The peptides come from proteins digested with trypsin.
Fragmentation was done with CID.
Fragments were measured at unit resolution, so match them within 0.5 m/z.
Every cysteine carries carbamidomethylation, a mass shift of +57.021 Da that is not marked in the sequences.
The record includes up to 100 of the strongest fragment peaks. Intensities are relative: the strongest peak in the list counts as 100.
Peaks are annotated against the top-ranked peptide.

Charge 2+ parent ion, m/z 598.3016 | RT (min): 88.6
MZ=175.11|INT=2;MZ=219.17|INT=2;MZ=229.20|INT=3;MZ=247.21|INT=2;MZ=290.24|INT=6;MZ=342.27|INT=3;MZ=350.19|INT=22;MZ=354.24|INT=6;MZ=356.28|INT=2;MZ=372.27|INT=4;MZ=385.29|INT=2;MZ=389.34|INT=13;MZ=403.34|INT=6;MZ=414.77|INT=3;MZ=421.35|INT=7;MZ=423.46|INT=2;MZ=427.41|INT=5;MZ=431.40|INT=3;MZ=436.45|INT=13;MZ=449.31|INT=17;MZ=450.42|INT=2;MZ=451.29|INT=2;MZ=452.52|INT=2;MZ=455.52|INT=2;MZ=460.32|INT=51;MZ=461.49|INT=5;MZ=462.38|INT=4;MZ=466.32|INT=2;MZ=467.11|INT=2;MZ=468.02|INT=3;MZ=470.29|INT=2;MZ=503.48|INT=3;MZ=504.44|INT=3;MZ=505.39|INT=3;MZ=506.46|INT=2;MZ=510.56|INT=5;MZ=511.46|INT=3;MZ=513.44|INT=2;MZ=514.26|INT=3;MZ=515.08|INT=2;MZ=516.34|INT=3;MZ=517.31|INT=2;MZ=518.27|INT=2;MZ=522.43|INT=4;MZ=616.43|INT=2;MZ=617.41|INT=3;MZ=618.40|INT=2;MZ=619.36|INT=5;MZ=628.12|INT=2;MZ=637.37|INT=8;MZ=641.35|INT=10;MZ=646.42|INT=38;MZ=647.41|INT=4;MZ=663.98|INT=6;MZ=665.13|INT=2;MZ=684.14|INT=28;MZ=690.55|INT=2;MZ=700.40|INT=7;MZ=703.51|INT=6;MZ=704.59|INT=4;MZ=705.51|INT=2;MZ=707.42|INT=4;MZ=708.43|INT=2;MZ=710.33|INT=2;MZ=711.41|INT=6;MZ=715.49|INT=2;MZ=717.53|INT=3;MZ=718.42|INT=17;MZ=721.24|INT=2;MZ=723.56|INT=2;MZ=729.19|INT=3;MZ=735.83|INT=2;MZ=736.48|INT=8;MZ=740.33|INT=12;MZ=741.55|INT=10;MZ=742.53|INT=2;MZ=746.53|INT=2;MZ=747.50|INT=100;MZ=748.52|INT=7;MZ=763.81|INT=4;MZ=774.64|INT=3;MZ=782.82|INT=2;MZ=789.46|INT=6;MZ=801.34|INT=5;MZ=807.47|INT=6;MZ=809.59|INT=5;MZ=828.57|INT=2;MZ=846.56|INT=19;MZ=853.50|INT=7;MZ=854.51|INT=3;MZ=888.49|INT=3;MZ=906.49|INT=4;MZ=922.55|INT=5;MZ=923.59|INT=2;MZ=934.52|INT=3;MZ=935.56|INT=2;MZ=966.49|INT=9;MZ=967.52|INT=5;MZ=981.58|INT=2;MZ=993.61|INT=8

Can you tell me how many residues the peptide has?
Number of residues: 11.

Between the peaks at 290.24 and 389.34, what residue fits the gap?
With a residue mass of 99.07, valine (V) matches the gap of 99.10.

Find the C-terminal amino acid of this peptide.
R = arginine.

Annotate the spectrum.
mz,ion
290.24,y2
350.19,b3
372.27,y3-NH3
389.34,y3
421.35,a4
449.31,b4
450.42,b4 iso1
460.32,y4
461.49,y4 iso1
619.36,b6-H2O
637.37,b6
646.42,y6
647.41,y6 iso1
718.42,b7-H2O
736.48,b7
747.50,y7
748.52,y7 iso1
789.46,b8-H2O
807.47,b8
828.57,y8-H2O
846.56,y8
888.49,b9-H2O
906.49,b9
993.61,y9

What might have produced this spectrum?
SDFVTSVAVDR
Est. probability: 99%
Lower-ranked matches: nothing close

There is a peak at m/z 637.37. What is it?
m/z 637.37, ion b6, the first 6 residues (SDFVTS), charge 1+.

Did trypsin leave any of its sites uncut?
The peptide contains none.